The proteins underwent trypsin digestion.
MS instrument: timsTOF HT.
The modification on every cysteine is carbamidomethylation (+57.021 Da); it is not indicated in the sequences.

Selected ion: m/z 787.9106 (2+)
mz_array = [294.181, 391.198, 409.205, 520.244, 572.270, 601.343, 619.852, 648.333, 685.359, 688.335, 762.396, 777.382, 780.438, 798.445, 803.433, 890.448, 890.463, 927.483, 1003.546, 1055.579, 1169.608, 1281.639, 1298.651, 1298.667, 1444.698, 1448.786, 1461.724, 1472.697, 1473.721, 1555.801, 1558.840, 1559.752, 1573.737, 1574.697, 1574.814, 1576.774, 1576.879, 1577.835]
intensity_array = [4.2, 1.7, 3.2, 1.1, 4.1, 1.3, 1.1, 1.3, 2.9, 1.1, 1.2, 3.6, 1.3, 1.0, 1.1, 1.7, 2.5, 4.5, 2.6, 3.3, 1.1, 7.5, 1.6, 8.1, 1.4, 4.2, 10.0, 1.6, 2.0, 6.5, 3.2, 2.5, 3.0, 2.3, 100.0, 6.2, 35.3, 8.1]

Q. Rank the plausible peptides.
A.
1) IYNEKEIIYDFK (prob. 99%)

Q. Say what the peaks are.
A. 294.181 (y2); 391.198 (b3); 409.205 (y3); 520.244 (b4); 572.270 (y4); 648.333 (b5); 685.359 (y5); 777.382 (b6); 780.438 (y6-18); 798.445 (y6); 890.463 (b7); 927.483 (y7); 1003.546 (b8); 1055.579 (y8); 1281.639 (b10); 1298.667 (y10); 1444.698 (y11-17); 1461.724 (y11); 1574.814 (parent)